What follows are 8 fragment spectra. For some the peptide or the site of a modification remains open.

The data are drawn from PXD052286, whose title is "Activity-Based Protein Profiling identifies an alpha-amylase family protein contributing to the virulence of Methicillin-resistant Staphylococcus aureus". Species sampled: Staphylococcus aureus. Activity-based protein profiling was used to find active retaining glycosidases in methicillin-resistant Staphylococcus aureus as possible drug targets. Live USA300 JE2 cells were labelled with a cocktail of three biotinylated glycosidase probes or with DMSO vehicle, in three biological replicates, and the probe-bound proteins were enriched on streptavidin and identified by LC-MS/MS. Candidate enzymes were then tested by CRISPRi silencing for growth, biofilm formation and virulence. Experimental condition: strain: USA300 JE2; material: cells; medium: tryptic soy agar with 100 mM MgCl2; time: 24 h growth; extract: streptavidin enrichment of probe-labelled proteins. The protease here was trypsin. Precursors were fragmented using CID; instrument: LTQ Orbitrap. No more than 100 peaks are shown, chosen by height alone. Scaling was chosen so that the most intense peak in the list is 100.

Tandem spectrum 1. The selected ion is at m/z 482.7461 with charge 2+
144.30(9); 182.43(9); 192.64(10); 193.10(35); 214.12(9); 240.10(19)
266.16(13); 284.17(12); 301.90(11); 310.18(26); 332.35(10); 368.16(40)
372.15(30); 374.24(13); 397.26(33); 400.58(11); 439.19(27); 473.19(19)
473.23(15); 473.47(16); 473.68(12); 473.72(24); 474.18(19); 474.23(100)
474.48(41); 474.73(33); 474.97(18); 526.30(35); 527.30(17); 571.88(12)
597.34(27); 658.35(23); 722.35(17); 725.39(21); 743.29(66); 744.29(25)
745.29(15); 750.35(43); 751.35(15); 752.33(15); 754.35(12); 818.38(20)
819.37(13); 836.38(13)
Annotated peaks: 284.17: y(2) +HK, 397.26: y(3) +L, 526.30: y(4) +E, 597.34: y(5) +A, 725.39: y(6) +Q, 240.10: b(2) +[-17.0265]-QQ, 368.16: b(3) +Q, 439.19: b(4) +A, 818.38: b(7) +ELH, 266.16: y(2)-H2O, 527.30: y(4) iso1
Likeliest peptide: [-17.0265]-QQQAELHK - 99%
Calculated monoisotopic mass: 963.4774 Da
Bond coverage: 6 of 7
Observed mass: 963.478 Da

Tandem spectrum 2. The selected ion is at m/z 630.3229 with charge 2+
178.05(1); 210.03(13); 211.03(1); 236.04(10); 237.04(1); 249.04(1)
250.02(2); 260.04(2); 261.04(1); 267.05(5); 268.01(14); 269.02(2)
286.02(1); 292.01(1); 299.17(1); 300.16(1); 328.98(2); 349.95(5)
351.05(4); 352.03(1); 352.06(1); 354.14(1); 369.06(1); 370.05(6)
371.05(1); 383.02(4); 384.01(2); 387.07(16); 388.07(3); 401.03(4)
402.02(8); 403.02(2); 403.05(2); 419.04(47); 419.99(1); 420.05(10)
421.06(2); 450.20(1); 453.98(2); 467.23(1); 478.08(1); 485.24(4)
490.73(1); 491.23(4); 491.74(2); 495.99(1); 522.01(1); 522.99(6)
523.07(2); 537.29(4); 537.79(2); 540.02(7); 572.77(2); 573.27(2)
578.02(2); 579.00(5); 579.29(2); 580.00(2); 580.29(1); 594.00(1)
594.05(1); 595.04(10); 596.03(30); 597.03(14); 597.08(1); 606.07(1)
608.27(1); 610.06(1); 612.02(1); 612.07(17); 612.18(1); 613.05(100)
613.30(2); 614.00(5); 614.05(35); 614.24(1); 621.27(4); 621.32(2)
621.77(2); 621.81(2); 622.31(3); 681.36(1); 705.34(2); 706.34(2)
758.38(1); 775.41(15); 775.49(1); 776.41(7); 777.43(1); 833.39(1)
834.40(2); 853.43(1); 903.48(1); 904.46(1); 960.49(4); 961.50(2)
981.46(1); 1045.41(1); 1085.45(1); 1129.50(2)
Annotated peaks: 579.29: y(5), 775.41: y(7) +PV, 903.48: y(8) +Q, 960.49: y(9) +G, 537.29: y(10)^2 +I, 300.16: b(3) +GEI, 485.24: b(5) +GQ, 681.36: b(7) +PV, 758.38: y(7)-NH3, 467.23: b(5)-H2O, 621.32: precursor-H2O^2, 621.81: precursor-NH3^2, 537.79: y(10)^2 iso1, 580.29: y(5) iso1, 622.31: precursor-NH3^2 iso1, 776.41: y(7) iso1, 961.50: y(9) iso1
Likeliest peptide: GEIGQPVNGFNK - 90%
Calculated monoisotopic mass: 1258.6306 Da
Bond coverage: 5 of 11
Observed mass: 1258.631 Da

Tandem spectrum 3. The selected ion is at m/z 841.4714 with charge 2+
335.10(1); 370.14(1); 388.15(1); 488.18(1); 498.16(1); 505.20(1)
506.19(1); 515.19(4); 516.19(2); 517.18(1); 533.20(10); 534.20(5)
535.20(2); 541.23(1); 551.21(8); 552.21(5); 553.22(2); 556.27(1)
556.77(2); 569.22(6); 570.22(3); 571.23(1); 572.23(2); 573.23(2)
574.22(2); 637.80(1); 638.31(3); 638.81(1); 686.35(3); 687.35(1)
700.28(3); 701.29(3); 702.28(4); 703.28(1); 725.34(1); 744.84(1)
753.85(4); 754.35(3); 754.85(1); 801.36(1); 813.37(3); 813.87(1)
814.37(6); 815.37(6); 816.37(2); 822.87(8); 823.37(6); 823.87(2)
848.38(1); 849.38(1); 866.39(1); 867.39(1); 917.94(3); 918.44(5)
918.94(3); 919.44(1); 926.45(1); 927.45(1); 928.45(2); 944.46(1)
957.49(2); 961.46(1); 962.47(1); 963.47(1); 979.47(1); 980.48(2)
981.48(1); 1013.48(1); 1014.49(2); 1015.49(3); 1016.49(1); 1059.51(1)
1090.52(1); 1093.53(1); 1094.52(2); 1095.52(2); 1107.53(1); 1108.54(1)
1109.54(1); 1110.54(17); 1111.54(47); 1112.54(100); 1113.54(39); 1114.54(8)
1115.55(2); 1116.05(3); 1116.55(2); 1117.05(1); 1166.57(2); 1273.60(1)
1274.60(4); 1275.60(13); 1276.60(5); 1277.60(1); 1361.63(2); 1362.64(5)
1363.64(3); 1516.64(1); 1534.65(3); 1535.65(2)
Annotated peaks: 957.49: y(9)
Likeliest peptide: GAIVTLVAGPTTLEDPK - 60%
Observed mass: 1680.928 Da

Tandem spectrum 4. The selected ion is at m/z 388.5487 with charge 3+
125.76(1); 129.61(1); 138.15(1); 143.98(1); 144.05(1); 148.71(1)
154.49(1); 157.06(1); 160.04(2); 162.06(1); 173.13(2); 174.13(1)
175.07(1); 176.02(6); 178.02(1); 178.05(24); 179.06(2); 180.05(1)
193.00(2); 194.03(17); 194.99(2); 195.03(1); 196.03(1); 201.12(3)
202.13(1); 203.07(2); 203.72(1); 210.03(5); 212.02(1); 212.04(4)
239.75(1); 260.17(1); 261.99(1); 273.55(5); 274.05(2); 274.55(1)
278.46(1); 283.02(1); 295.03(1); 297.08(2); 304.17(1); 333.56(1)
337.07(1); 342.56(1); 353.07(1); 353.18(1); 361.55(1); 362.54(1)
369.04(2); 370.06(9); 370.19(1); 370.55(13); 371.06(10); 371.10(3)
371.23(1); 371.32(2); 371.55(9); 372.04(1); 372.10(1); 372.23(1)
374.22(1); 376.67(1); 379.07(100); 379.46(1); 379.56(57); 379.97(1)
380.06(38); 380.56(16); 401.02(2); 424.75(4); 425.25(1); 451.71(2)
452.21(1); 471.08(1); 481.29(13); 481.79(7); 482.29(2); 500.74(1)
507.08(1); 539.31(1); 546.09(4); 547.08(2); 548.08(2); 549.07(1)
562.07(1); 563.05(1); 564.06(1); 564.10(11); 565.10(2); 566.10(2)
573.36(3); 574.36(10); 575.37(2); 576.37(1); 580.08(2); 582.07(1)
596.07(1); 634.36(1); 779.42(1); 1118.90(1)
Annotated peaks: 260.17: y(4)^2, 634.36: y(5) +D, 374.22: y(6)^2 +I, 424.75: y(7)^2 +T, 481.29: y(8)^2 +I, 203.07: b(2) +SD, 175.07: a(2), 425.25: y(7)^2 iso1, 481.79: y(8)^2 iso1, 482.29: y(8)^2 iso2
Likeliest peptide: SDITIDFKPK - 90%
Calculated monoisotopic mass: 1162.6234 Da
Bond coverage: 5 of 9
Observed mass: 1162.624 Da

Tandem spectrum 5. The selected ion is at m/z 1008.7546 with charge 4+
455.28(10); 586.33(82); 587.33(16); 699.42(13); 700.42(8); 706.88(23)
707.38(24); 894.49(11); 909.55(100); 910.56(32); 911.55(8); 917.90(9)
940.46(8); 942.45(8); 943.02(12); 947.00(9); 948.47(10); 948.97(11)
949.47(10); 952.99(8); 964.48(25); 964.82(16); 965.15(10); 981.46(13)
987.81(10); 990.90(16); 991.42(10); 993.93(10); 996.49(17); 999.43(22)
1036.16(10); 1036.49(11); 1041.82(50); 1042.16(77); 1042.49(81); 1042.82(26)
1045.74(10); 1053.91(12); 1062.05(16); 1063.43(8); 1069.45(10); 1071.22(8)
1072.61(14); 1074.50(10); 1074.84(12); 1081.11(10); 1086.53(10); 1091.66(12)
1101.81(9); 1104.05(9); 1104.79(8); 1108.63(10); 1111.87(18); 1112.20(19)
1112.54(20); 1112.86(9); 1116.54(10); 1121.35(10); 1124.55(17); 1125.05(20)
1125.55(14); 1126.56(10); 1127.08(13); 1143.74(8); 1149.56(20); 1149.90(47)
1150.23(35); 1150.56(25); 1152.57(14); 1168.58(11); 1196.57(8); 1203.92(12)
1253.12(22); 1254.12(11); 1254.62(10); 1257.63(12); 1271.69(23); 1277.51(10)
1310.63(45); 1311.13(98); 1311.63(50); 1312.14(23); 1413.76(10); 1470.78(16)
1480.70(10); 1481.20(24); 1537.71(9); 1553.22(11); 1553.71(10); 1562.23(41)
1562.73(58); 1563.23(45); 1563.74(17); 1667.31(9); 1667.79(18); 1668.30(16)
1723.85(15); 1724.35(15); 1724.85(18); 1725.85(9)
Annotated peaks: 586.33: y(5), 699.42: y(6) +L, 909.55: y(8) +PL, 455.28: y(8)^2, 1072.61: y(9) +Y, 706.88: y(12)^2 +PDQ, 1124.55: b(20)^2, 1196.57: b(22)^2 +SG, 1253.12: b(23)^2 +L, 1310.63: b(24)^2 +D, 1480.70: b(27)^2 +PDQ, 1562.23: b(28)^2 +Y, 1667.31: b(30)^2 +PL, 1723.85: b(31)^2 +L, 1553.22: b(28)-H2O^2, 587.33: y(5) iso1, 700.42: y(6) iso1, 707.38: y(12)^2 iso1, 910.56: y(8) iso1, 911.55: y(8) iso2, 1125.05: b(20)^2 iso1, 1125.55: b(20)^2 iso2, 1311.13: b(24)^2 iso1, 1311.63: b(24)^2 iso2, 1312.14: b(24)^2 iso3, 1481.20: b(27)^2 iso1, 1553.71: b(28)-H2O^2 iso1, 1562.73: b(28)^2 iso1, 1563.23: b(28)^2 iso2, 1563.74: b(28)^2 iso3, 1724.35: b(31)^2 iso1, 1724.85: b(31)^2 iso2
Likeliest peptide: LSTNEQFQTLITSGHSEFNLSGLDPDQYPLLPQVSR - 60%
Observed mass: 4030.989 Da

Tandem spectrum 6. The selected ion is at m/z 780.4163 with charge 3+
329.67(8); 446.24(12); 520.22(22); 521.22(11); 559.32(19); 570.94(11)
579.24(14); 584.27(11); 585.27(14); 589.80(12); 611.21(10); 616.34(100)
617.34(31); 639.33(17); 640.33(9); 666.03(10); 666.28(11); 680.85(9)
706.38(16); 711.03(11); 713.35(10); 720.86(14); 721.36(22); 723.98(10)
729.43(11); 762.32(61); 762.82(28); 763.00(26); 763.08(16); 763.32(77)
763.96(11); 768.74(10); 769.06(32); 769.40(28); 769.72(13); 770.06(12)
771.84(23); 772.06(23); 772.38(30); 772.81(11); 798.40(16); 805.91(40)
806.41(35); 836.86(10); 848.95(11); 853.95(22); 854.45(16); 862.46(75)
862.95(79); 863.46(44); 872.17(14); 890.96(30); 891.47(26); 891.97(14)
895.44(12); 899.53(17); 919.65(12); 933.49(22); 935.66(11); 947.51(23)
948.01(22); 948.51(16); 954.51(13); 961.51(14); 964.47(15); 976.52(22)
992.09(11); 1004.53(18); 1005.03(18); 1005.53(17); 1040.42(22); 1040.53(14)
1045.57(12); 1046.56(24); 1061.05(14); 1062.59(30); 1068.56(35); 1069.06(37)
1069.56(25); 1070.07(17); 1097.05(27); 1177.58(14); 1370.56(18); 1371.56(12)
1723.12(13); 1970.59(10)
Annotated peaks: 446.24: y(5), 559.32: y(6) +I, 616.34: y(7) +G, 729.43: y(8) +L, 899.53: y(10) +GL, 1062.59: y(11) +Y, 589.80: b(10)^2, 639.33: b(11)^2 +V, 720.86: b(12)^2 +Y, 805.91: b(14)^2 +GL, 862.46: b(15)^2 +L, 890.96: b(16)^2 +G, 947.51: b(17)^2 +I, 1004.53: b(18)^2 +N, 1068.56: b(20)^2 +GA, 1045.57: y(11)-NH3, 853.95: b(15)-NH3^2, 617.34: y(7) iso1, 721.36: b(12)^2 iso1, 806.41: b(14)^2 iso1, 854.45: b(15)-NH3^2 iso1, 862.95: b(15)^2 iso1, 863.46: b(15)^2 iso2, 891.47: b(16)^2 iso1, 891.97: b(16)^2 iso2, 948.01: b(17)^2 iso1, 948.51: b(17)^2 iso2, 1005.03: b(18)^2 iso1, 1005.53: b(18)^2 iso2, 1069.06: b(20)^2 iso1, 1069.56: b(20)^2 iso2, 1070.07: b(20)^2 iso3
Likeliest peptide: HINITLENNEVYGLLGINGAGK - 90%
Calculated monoisotopic mass: 2338.2281 Da
Bond coverage: 9 of 21
Observed mass: 2338.227 Da

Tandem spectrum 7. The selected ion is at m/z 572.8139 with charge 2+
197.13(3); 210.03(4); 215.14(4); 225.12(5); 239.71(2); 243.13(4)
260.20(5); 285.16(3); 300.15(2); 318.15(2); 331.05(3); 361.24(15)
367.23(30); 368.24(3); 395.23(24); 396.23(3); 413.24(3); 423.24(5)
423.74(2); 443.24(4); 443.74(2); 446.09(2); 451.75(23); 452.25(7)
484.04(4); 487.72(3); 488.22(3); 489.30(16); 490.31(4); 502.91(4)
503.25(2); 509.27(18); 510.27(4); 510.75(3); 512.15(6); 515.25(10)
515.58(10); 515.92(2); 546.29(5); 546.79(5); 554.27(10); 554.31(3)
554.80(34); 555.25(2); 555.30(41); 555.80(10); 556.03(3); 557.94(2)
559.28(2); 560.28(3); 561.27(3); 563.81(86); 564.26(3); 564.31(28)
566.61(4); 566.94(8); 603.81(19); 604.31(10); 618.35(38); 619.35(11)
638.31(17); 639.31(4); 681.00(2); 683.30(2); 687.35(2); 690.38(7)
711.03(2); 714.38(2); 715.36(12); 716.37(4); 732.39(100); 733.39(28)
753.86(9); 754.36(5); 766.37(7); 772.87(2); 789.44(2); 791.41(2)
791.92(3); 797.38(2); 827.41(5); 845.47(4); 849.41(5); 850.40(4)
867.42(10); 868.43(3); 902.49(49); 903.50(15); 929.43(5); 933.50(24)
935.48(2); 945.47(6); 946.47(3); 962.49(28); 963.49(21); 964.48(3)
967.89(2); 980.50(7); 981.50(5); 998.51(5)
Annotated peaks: 260.20: y(2) +IK, 361.24: y(3) +T, 489.30: y(4) +Q, 618.35: y(5) +E, 732.39: y(6) +N, 845.47: y(7) +L, 423.24: y(7)^2, 902.49: y(8) +G, 451.75: y(8)^2, 243.13: b(2) +EL, 300.15: b(3) +G, 413.24: b(4) +L, 998.51: b(9), 714.38: y(6)-H2O, 715.36: y(6)-NH3, 443.24: y(8)-NH3^2, 225.12: b(2)-H2O, 395.23: b(4)-H2O, 509.27: b(5)-H2O, 638.31: b(6)-H2O, 766.37: b(7)-H2O, 867.42: b(8)-H2O, 980.50: b(9)-H2O, 215.14: a(2), 563.81: precursor-H2O^2, 285.16: int. GLN, 396.23: b(4)-H2O iso1, 423.74: y(7)^2 iso1, 443.74: y(8)-NH3^2 iso1, 452.25: y(8)^2 iso1, 490.31: y(4) iso1, 510.27: b(5)-H2O iso1, 564.31: precursor-H2O^2 iso1, 619.35: y(5) iso1, 716.37: y(6)-NH3 iso1, 733.39: y(6) iso1, 868.43: b(8)-H2O iso1, 903.50: y(8) iso1, 981.50: b(9)-H2O iso1
Likeliest peptide: ELGLNEQTIK - 99%
Calculated monoisotopic mass: 1143.6136 Da
Bond coverage: 8 of 9
Observed mass: 1143.613 Da

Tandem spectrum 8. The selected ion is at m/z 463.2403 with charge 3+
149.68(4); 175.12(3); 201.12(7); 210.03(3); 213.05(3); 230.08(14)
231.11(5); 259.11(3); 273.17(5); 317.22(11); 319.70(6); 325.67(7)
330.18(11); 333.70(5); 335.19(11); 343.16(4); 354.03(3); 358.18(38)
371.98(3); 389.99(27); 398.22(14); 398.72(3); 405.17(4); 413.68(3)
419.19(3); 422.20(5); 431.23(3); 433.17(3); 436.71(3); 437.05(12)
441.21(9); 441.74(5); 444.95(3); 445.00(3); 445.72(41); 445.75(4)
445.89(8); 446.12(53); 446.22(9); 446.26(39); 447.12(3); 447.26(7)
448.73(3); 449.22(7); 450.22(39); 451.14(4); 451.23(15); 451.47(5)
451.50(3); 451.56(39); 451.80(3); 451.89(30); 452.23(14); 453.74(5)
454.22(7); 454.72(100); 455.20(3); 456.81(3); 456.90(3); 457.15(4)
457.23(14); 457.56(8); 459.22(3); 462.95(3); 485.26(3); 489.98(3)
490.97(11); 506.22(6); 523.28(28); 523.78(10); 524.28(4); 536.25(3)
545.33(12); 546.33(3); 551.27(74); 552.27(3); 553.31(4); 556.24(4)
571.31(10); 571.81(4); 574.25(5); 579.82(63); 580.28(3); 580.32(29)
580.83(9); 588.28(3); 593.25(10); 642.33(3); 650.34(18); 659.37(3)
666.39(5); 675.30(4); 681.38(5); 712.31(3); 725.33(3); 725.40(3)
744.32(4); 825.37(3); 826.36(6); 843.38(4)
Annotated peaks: 317.22: y(3) +AVK, 446.26: y(4) +E, 545.33: y(5) +V, 273.17: y(5)^2, 659.37: y(6) +N, 523.28: y(9)^2 +KEE, 579.82: y(10)^2 +L, 230.08: b(2) +DN, 343.16: b(3) +L, 843.38: b(7), 422.20: b(7)^2, 536.25: b(9)^2 +VE, 571.31: y(10)-NH3^2, 213.05: b(2)-NH3, 712.31: b(6)-NH3, 825.37: b(7)-H2O, 826.36: b(7)-NH3, 413.68: b(7)-NH3^2, 447.26: y(4) iso1, 523.78: y(9)^2 iso1, 524.28: y(9)^2 iso2, 546.33: y(5) iso1, 571.81: y(10)-NH3^2 iso1, 580.32: y(10)^2 iso1, 580.83: y(10)^2 iso2
Likeliest peptide: DNLKEENVEAVK - 99%
Calculated monoisotopic mass: 1386.6991 Da
Bond coverage: 6 of 11
Observed mass: 1386.699 Da